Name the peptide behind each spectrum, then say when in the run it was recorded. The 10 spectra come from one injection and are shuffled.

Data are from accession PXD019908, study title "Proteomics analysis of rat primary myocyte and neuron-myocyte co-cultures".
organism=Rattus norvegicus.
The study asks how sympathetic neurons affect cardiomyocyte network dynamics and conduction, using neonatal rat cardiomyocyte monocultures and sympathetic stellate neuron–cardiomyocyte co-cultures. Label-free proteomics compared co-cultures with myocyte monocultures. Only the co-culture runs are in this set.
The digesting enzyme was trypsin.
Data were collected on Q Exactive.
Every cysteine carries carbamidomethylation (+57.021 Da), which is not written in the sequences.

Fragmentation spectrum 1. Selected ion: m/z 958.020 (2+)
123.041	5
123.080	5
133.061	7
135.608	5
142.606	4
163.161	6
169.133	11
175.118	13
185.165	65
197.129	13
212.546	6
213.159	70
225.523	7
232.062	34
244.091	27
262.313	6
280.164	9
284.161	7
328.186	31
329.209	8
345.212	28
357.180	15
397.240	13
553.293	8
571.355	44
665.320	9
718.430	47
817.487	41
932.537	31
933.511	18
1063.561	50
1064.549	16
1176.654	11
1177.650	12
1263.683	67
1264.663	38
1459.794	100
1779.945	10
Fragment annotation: {"175.118": "y1+", "571.355": "y5+", "718.430": "y6+", "817.487": "y7+", "932.537": "y8+", "1063.561": "y9+", "1176.654": "y10+", "1263.683": "y11+", "1459.794": "y13+", "213.159": "b2+", "328.186": "b3+", "553.293": "b5+", "185.165": "a2+", "169.133": "internal-PV-CO", "197.129": "internal-PV", "244.091": "internal-DQ", "284.161": "internal-PVS", "1177.650": "y10+ isotope"}
Sequences that fit:
* VLDQPVSLMDVFPTVVR - almost certain, 99%
Elution time: 117.7 minutes

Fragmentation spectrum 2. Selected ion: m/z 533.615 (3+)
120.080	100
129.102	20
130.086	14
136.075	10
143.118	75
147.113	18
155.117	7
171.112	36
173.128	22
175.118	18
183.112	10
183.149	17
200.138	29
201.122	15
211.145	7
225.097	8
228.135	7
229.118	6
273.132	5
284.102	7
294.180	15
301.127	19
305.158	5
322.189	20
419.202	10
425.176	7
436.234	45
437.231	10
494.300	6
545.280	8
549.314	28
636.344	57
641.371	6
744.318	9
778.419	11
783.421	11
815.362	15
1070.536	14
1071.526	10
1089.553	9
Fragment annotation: {"147.113": "y1+", "294.180": "y2+", "494.300": "y4+", "641.371": "y5+", "778.419": "y6+", "1089.553": "y9+", "545.280": "y9++", "171.112": "b2+", "129.102": "y1-H2O+", "130.086": "y1-NH3+", "1071.526": "y9-H2O+", "143.118": "a2+", "173.128": "internal-LS-CO", "183.112": "internal-LS-H2O", "183.149": "internal-PL-CO", "201.122": "internal-LS", "211.145": "internal-PL", "225.097": "internal-SH", "120.080": "imm(F)"}
Sequences that fit:
* GLEPLSSHHFSLFK - almost certain, 99%
Probable second peptide in the scan: NLYHSEAFSINFR/3 at m/z 533.26, with y1+ 175.118, b2+ 228.135, y2+ 322.189, y3+ 436.234, y4+ 549.314, y5+ 636.344, y6+ 783.421
Elution time: 80.7 minutes

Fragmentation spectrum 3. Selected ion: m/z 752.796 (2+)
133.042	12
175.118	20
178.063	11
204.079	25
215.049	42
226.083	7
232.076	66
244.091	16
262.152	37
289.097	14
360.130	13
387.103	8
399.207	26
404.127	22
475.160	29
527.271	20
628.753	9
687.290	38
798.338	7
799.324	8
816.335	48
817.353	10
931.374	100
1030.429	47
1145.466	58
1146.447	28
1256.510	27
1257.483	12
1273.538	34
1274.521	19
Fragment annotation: {"175.118": "y1+", "262.152": "y2+", "399.207": "y3+", "527.271": "y4+", "687.290": "y5+", "816.335": "y6+", "931.374": "y7+", "1030.429": "y8+", "1145.466": "y9+", "1273.538": "y10+", "232.076": "b2+", "360.130": "b3+", "475.160": "b4+", "798.338": "y6-H2O+", "799.324": "y6-NH3+", "1256.510": "y10-NH3+", "628.753": "y10-NH3++", "204.079": "a2+", "244.091": "internal-QD", "289.097": "internal-CQ", "133.042": "imm(C(cam))"}
Sequences that fit:
* ACQDVDECQHSR - almost certain, 99%
Elution time: 23.7 minutes

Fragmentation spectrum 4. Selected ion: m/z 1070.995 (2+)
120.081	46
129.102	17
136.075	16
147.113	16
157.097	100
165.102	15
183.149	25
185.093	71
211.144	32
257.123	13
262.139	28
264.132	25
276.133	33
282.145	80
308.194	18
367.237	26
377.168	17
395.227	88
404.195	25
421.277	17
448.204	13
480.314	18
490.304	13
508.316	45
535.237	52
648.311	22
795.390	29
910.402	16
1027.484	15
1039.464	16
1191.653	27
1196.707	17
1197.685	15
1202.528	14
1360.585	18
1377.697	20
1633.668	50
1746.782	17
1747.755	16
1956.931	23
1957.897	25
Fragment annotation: {"147.113": "y1+", "262.139": "y2+", "377.168": "y3+", "448.204": "y4+", "535.237": "y5+", "648.311": "y6+", "795.390": "y7+", "910.402": "y8+", "1039.464": "y9+", "1202.528": "y10+", "1360.585": "y12+", "1633.668": "y15+", "1746.782": "y16+", "1956.931": "y18+", "1027.484": "y19++", "185.093": "b2+", "282.145": "b3+", "395.227": "b4+", "508.316": "b5+", "129.102": "y1-H2O+", "264.132": "b3-H2O+", "490.304": "b5-H2O+", "157.097": "a2+", "367.237": "a4+", "183.149": "internal-PL-CO", "211.144": "internal-PL", "120.081": "imm(F)", "136.075": "imm(Y)"}
Sequences that fit:
* SPPLIGSESAYEDFLSADDK - almost certain, 99%
Elution time: 94.8 minutes

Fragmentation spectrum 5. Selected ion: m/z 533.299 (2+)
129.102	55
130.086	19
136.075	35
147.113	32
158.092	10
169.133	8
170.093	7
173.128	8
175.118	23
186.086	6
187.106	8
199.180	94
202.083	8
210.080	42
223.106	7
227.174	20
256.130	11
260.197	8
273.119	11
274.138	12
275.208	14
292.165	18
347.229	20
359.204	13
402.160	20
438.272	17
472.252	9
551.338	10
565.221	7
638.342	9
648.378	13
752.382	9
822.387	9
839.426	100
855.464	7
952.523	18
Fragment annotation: {"147.113": "y1+", "275.208": "y2+", "438.272": "y3+", "638.342": "y5+", "752.382": "y6+", "839.426": "y7+", "952.523": "y8+", "227.174": "b2+", "129.102": "y1-H2O+", "130.086": "y1-NH3+", "822.387": "y7-NH3+", "199.180": "a2+", "158.092": "internal-NA-CO", "186.086": "internal-NA", "202.083": "internal-SN", "273.119": "internal-SNA", "292.165": "internal-YK", "402.160": "internal-SNAE", "136.075": "imm(Y)"}
Sequences that fit:
* IISNAEYKK - almost certain, 99%
Elution time: 31.8 minutes

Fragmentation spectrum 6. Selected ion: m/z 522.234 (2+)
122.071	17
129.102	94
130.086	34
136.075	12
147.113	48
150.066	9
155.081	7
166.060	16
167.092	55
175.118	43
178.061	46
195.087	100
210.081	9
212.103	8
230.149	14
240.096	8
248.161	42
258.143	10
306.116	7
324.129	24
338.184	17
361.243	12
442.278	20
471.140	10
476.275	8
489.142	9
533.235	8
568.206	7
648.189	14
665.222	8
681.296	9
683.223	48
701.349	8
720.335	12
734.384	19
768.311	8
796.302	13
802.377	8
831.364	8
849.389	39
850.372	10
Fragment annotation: {"147.113": "y1+", "248.161": "y2+", "361.243": "y3+", "476.275": "y4+", "720.335": "y6+", "849.389": "y7+", "195.087": "b2+", "324.129": "b3+", "568.206": "b5+", "683.223": "b6+", "796.302": "b7+", "129.102": "y1-H2O+", "130.086": "y1-NH3+", "230.149": "y2-H2O+", "831.364": "y7-H2O+", "306.116": "b3-H2O+", "665.222": "b6-H2O+", "167.092": "a2+", "768.311": "a7+", "489.142": "internal-EEDD"}
Sequences that fit:
* GHEEDDITK - almost certain, 99%
Elution time: 25.8 minutes

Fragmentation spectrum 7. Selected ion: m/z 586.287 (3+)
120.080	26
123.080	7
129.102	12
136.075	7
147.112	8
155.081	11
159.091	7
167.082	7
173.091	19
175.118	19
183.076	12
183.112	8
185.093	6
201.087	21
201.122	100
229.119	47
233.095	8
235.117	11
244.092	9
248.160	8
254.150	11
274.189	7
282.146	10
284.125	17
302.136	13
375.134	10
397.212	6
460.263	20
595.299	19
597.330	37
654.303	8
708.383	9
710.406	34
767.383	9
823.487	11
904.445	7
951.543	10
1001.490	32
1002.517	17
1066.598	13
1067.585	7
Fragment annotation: {"175.118": "y1+", "274.189": "y2+", "460.263": "y3+", "597.330": "y4+", "710.406": "y5+", "823.487": "y6+", "951.543": "y7+", "1066.598": "y8+", "201.087": "b2+", "183.076": "b2-H2O+", "282.146": "b3-H2O+", "173.091": "a2+", "375.134": "internal-MDQ", "159.091": "imm(W)"}
Sequences that fit:
* EAVEMMDQIIHWVR - almost certain, 99%
Elution time: 107.6 minutes

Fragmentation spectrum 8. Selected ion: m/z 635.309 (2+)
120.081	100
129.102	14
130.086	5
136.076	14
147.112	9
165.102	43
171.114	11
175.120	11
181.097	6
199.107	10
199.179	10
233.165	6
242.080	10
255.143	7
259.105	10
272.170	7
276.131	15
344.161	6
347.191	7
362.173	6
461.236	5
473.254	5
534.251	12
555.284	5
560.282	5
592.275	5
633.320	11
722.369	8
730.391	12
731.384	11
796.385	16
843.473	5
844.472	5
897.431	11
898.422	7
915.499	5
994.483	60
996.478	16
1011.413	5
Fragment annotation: {"175.120": "y1+", "272.170": "y2+", "534.251": "y4+", "633.320": "y5+", "796.385": "y6+", "897.431": "y7+", "994.483": "y8+", "276.131": "b2+", "255.143": "y2-NH3+", "259.105": "b2-NH3+", "171.114": "internal-PT-CO", "181.097": "internal-PT-H2O", "199.107": "internal-PT", "344.161": "internal-PTY-H2O", "362.173": "internal-PTY", "461.236": "internal-PTYV", "592.275": "internal-PTYVM", "120.081": "imm(F)", "136.076": "imm(Y)"}
Sequences that fit:
* FQPTYVMMPR - almost certain, 99%
Elution time: 77.5 minutes

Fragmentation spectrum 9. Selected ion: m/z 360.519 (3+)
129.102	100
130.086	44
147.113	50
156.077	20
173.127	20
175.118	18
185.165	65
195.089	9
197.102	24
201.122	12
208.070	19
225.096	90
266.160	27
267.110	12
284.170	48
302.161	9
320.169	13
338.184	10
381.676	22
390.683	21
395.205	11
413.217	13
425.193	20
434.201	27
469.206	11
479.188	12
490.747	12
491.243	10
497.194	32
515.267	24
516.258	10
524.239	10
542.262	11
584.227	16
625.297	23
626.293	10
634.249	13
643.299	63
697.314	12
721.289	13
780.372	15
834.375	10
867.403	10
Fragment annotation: {"147.113": "y1+", "284.170": "y2+", "413.217": "y3+", "542.262": "y4+", "643.299": "y5+", "780.372": "y6+", "390.683": "y6++", "867.403": "y7+", "434.201": "y7++", "490.747": "y8++", "129.102": "y1-H2O+", "130.086": "y1-NH3+", "266.160": "y2-H2O+", "395.205": "y3-H2O+", "524.239": "y4-H2O+", "625.297": "y5-H2O+", "381.676": "y6-H2O++", "425.193": "y7-H2O++", "185.165": "a2+", "173.127": "internal-LS-CO", "201.122": "internal-LS", "267.110": "internal-EH", "338.184": "internal-LSH"}
Sequences that fit:
* VLSHTEEHK - almost certain, 99%
Elution time: 19.5 minutes

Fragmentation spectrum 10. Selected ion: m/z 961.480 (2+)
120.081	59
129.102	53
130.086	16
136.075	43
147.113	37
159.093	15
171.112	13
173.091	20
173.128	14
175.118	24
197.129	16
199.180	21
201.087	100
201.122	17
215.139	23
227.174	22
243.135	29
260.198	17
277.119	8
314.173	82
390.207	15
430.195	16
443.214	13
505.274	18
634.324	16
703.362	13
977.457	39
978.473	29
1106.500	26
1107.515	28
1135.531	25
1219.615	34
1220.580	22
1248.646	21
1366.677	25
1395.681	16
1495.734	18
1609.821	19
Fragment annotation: {"147.113": "y1+", "260.198": "y2+", "505.274": "y4+", "634.324": "y5+", "977.457": "y8+", "1106.500": "y9+", "1219.615": "y10+", "1366.677": "y11+", "1495.734": "y12+", "201.087": "b2+", "314.173": "b3+", "703.362": "b6+", "129.102": "y1-H2O+", "130.086": "y1-NH3+", "173.091": "a2+", "199.180": "internal-LL-CO", "215.139": "internal-EL-CO", "227.174": "internal-LL", "243.135": "internal-EL", "277.119": "internal-EF", "120.081": "imm(F)"}
Sequences that fit:
* AELLEFLESQQENMIK - almost certain, 99%
Elution time: 109.0 minutes